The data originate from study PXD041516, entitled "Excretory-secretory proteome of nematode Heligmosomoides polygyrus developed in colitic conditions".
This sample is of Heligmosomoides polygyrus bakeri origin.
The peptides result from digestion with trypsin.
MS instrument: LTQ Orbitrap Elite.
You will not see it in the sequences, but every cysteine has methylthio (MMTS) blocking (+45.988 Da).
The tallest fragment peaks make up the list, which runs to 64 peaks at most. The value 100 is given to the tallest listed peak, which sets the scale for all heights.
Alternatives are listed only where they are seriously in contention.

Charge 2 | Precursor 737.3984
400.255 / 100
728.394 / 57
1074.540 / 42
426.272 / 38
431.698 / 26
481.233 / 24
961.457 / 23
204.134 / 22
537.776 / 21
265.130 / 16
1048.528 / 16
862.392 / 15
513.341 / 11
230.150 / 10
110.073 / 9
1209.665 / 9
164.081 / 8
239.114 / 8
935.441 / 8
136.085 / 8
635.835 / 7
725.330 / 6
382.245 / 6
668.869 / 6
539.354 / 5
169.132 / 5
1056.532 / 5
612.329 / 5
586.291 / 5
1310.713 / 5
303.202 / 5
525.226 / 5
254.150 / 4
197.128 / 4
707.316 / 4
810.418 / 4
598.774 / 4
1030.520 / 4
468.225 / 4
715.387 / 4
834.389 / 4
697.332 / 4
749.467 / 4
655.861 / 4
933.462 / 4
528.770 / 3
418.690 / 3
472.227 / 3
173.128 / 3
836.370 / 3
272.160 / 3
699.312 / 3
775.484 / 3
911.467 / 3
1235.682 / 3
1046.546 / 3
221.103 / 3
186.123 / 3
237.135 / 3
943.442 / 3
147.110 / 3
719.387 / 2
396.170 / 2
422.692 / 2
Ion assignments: 110.073 (immonium H), 136.085 (a1), 164.081 (b1), 186.123 (y2-H2O), 197.128 (int(PV)), 204.134 (y2), 237.135 (a2), 254.150 (int(PVG)), 265.130 (b2), 303.202 (y3), 382.245 (y4-H2O), 396.170 (b3), 400.255 (y4), 422.692 (b7-H2O²⁺), 431.698 (b7²⁺), 472.227 (b8-H2O²⁺), 481.233 (b8²⁺), 513.341 (y5), 528.770 (b9-H2O²⁺), 537.776 (b9²⁺), 635.835 (b11²⁺), 655.861 (y12²⁺), 697.332 (a6), 707.316 (b6-H2O), 725.330 (b6), 728.394 (precursor-H2O²⁺), 749.467 (y7), 834.389 (a7), 862.392 (b7), 933.462 (a8), 943.442 (b8-H2O), 961.457 (b8), 1046.546 (a9), 1056.532 (b9-H2O), 1074.540 (b9), 1209.665 (y11), 1310.713 (y12)
Top hit: (+26)-HTMESLHVIPVGK - 75%; or something else - 25%